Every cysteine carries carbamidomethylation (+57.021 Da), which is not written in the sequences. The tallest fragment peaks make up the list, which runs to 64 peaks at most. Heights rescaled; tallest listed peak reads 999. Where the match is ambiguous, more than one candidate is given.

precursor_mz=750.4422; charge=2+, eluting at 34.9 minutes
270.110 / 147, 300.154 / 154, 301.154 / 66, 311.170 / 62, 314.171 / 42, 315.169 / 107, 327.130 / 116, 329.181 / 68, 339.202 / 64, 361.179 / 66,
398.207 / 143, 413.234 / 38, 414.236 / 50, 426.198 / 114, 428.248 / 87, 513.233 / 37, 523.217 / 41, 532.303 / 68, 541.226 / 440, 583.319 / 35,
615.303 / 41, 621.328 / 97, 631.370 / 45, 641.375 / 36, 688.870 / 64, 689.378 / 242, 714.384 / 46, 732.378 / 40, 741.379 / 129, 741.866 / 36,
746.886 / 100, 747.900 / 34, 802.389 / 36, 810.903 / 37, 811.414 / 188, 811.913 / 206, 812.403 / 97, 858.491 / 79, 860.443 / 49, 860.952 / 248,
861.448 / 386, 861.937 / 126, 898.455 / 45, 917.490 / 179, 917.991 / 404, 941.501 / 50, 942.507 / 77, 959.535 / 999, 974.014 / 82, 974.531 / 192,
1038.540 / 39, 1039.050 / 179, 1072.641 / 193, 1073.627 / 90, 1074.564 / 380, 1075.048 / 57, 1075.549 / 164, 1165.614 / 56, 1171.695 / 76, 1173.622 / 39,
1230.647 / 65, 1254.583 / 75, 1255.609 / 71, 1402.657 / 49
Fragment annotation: 959.535 -> y9 | 1072.641 -> y10 | 428.248 -> b4 | 858.491 -> y8 | 942.507 -> y9-NH3 | 1171.695 -> y11 | 329.181 -> b3 | 532.303 -> y5 | 311.170 -> b3-H2O | 631.370 -> y6 | 641.375 -> y12-H2O^2+
Top candidate: LSQVLTNLVSNAIK (fairly confident)
Mass error: -1.4 ppm; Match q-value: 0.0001; Source protein: histidine kinase (BHS09_30280, A0AAE6G4S6); Observed mass: 1498.870 Da; Residues whose order the peaks leave open: L1-Q3, N7-L8, S10-K14

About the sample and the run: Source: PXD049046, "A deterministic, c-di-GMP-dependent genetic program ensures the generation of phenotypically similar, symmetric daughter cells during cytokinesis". Material from Myxococcus xanthus was analysed. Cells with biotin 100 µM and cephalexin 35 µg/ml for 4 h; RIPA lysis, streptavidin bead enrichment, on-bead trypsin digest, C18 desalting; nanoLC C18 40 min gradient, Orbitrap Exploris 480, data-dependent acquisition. The sample: material: cells; treatment: biotin 100 µM and cephalexin 35 µg/ml; time: 4 h; medium: 1% CTT liquid medium; extract: streptavidin enrichment of biotinylated proteins, on-bead tryptic digest. The digest was prepared with trypsin. Which instrument and fragmentation? Orbitrap Exploris 480 and HCD.